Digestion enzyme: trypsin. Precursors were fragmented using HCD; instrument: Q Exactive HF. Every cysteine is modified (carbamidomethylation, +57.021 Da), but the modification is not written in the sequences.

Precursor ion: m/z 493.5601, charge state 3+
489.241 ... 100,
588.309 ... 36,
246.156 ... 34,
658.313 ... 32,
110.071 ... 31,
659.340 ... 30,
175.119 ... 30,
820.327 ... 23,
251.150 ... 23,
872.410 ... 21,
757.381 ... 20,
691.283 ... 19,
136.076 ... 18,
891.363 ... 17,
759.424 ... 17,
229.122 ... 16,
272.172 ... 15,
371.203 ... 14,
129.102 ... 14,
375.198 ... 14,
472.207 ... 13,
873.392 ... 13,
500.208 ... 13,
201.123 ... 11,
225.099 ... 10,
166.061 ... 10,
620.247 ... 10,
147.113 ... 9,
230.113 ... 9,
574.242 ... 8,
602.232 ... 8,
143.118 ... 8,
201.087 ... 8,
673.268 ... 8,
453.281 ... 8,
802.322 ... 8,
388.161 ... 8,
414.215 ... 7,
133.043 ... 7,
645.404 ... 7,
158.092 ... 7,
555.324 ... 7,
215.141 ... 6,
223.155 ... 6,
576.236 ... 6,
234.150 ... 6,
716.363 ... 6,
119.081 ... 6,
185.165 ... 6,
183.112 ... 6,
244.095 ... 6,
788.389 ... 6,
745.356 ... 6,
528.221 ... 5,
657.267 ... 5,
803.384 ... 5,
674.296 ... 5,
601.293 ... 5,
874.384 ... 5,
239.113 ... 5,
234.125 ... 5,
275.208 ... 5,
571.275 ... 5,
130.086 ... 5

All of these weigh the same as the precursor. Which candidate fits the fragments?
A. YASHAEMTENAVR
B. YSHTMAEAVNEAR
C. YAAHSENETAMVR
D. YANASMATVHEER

Candidate B.

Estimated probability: 0.99
Assigned peaks: 110.071 [immonium H] | 136.076 [immonium Y] | 158.092 [y1-NH3] | 175.119 [y1] | 201.087 [int(AE)] | 225.099 [int(SH)] | 239.113 [int(HT)] | 246.156 [y2] | 375.198 [y3] | 388.161 [b3] | 489.241 [y4] | 588.309 [y5] | 602.232 [b5-H2O] | 620.247 [b5] | 659.340 [y6] | 691.283 [b6] | 788.389 [y7] | 802.322 [b7-H2O] | 820.327 [b7] | 891.363 [b8]